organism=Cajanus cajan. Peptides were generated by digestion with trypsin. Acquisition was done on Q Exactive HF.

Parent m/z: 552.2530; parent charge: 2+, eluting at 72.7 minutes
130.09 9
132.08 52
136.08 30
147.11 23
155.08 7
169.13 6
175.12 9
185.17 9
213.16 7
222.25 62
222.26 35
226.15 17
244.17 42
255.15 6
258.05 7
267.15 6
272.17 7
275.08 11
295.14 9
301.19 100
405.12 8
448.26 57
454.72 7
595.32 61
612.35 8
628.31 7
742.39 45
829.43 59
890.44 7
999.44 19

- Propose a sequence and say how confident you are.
  NC[+57.0215]SFFFGPK [99%]

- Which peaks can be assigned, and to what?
  147.11: y1 | 244.17: y2 | 301.19: y3 | 448.26: y4 | 595.32: y5 | 742.39: y6 | 829.43: y7 | 275.08: b2 | 130.09: y1-NH3 | 226.15: y2-H2O | 258.05: b2-NH3 | 155.08: int(GP) | 267.15: int(FF-CO) | 295.14: int(FF)

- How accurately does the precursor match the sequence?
  The computed m/z is 552.2526; the error is therefore +0.8 ppm.

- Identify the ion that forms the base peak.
  m/z 301.19 is y3: the last 3 residues (GPK), charge 1+.

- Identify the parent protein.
  Taxadien-5-alpha-ol O-acetyltransferase (KK1_043649, A0A151QYM5), residues 232 to 240.